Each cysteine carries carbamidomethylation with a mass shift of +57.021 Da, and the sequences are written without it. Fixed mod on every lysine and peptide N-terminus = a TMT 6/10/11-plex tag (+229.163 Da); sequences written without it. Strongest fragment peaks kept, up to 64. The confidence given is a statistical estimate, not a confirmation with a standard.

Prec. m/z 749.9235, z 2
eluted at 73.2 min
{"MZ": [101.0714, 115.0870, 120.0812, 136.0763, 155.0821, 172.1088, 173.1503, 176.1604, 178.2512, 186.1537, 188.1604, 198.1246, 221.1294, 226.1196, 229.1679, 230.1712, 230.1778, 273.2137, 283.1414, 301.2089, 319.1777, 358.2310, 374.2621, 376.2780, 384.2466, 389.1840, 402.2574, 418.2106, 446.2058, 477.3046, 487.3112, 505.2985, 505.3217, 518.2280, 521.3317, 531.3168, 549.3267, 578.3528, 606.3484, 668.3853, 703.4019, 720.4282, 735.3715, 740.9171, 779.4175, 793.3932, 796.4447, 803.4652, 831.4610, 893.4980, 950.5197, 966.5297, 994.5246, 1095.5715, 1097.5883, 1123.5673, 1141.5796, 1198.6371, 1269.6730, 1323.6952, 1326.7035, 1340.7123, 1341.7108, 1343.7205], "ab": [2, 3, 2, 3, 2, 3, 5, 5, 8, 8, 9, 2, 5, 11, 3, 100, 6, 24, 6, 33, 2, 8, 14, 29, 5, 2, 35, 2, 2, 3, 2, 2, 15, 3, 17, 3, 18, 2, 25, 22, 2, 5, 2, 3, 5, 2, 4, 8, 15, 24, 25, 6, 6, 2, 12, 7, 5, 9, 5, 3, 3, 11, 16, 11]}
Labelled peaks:
| m/z | ion |
|---|---|
| 376.2780 | y1 +K |
| 505.3217 | y2 +E |
| 668.3853 | y3 +Y |
| 796.4447 | y4 +Q |
| 893.4980 | y5 +P |
| 950.5197 | y6 +G |
| 1097.5883 | y7 +F |
| 1198.6371 | y8 +T |
| 301.2089 | b1 +A |
| 402.2574 | b2 +T |
| 549.3267 | b3 +F |
| 606.3484 | b4 +G |
| 703.4019 | b5 +P |
| 831.4610 | b6 +Q |
| 994.5246 | b7 +Y |
| 1123.5673 | b8 +E |
| 487.3112 | y2-H2O |
| 779.4175 | y4-NH3 |
| 384.2466 | b2-H2O |
| 531.3168 | b3-H2O |
| 273.2137 | a1 |
| 374.2621 | a2 |
| 521.3317 | a3 |
| 578.3528 | a4 |
| 803.4652 | a6 |
| 966.5297 | a7 |
| 1095.5715 | a8 |
| 740.9171 | parent-H2O++ |
| 155.0821 | GP internal |
| 198.1246 | PQ-CO internal |
| 226.1196 | PQ internal |
| 283.1414 | GPQ internal |
| 389.1840 | PQY internal |
| 446.2058 | GPQY internal |
| 518.2280 | PQYE internal |
| 101.0714 | imm. Q |
| 120.0812 | imm. F |
| 136.0763 | imm. Y |
| 230.1712 | intact tag |
Top candidate: ATFGPQYEK
Probability: 0.99
Formula: C64[13C]8H109N13[15N]2O19
Calculated mass: 1497.8233 Da
Mass error: +6.1 ppm
Intensity explained: 79%
Cleavages seen: 8 of 8
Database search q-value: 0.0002
From protein: Penicillin-binding protein 2 (Dhaf_4348, B8FVF1)
Protein positions: 466-474
Organism: Desulfitobacterium hafniense
Observed mass: 1497.832 Da
Stretches of unproven order: none

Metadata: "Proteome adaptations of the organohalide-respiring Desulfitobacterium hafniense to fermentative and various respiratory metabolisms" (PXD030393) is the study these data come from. The sample is from Desulfitobacterium hafniense DCB-2. Recorded for this sample: strain: DCB-2; material: cells; extract: OFF-Gel peptide fraction; fraction: 07. Enzyme: trypsin. Mass spectrometer: Orbitrap Fusion Lumos. Fragmentation method: HCD.